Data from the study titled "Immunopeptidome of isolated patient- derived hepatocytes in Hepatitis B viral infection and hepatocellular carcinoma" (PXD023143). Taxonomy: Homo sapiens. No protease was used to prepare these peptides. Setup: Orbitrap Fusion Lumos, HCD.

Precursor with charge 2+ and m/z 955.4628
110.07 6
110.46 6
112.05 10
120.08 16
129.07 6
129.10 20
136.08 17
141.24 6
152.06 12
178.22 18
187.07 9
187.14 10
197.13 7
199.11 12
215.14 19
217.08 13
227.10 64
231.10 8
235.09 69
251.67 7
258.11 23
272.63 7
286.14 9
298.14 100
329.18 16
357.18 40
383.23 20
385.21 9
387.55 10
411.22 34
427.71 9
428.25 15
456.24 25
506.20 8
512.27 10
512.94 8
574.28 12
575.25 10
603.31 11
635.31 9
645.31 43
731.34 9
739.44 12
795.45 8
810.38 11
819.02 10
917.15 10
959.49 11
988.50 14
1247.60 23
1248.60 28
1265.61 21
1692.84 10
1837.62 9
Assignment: AGEVVFNTGLGGYPEAITD (high)
Formula: C85H128N20O30 | Mass error: +0.3 ppm | Explained intensity: 58% | Cleavages seen: 8 of 18 | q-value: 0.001 | Source protein: Carbamoyl-phosphate synthase [ammonia], mitochondrial (CPS1, P31327) | Location: 68-86 | Organism: Homo sapiens | Observed mass: 1908.911 Da
Matched peaks:
mz,ion
235.09,y2
645.31,y6
129.07,b2
258.11,b3
357.18,b4
456.24,b5
603.31,b6
988.50,b10
1265.61,b13
217.08,y2-H2O
1247.60,b13-H2O
1248.60,b13-NH3
329.18,a4
428.25,a5
286.14,int. GEV
298.14,int. PEA
385.21,int. GEVV
411.22,int. PEAI
512.27,int. PEAIT
120.08,imm. F
136.08,imm. Y